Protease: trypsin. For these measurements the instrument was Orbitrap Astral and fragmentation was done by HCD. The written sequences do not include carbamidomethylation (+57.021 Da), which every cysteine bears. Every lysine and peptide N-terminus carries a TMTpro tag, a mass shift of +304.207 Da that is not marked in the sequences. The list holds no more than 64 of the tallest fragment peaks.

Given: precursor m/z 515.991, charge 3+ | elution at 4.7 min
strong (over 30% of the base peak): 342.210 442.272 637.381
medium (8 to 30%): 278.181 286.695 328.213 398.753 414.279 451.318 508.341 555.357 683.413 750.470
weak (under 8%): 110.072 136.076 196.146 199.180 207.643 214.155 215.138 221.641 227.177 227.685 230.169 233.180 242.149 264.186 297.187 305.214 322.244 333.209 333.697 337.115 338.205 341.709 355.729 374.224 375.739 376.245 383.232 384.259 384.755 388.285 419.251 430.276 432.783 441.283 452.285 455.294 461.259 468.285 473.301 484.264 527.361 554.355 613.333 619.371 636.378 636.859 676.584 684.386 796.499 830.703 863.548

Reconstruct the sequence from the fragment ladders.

The precursor's neutral mass is 1544.951 Da, given m/z 515.991 and charge 3+.

Stepping through the y ions from the C-terminus, beginning from water plus a proton (19.018):
y1 451.318: +432.300 = K(+304.21)
y2 508.341: +57.023 = G
y3 637.381: +129.040 = E
y4 750.470: +113.089 = L/I
y5 863.548: +113.078 = L/I
Last y -> MH+ (whole peptide): 682.41 = a gap (residues unknown)

b ladder, read from the N-terminal end, beginning with a proton (1.007):
b1 442.272: +441.265 = H with the terminal +304.21
b2 555.357: +113.085 = L/I
b3 683.413: +128.056 = Q
b4 796.499: +113.086 = L/I

The matched sequence, HLQLIEGK, has a theoretical mass of 1544.954 Da. The ladders do not distinguish L from I.

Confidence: almost certain
Identified fragments: 110.072 (H immonium), 214.155 (internal LQ-CO), 221.641 (b1++), 242.149 (internal LQ), 278.181 (b2++), 305.214 (cleaved tag), 333.209 (b3-H2O++), 333.697 (b3-NH3++), 342.210 (b3++), 375.739 (y4++), 398.753 (b4++), 414.279 (a1), 442.272 (b1), 451.318 (y1), 455.294 (b5++), 508.341 (y2), 527.361 (a2), 555.357 (b2), 619.371 (y3-H2O), 637.381 (y3), 683.413 (b3), 750.470 (y4), 796.499 (b4), 863.548 (y5)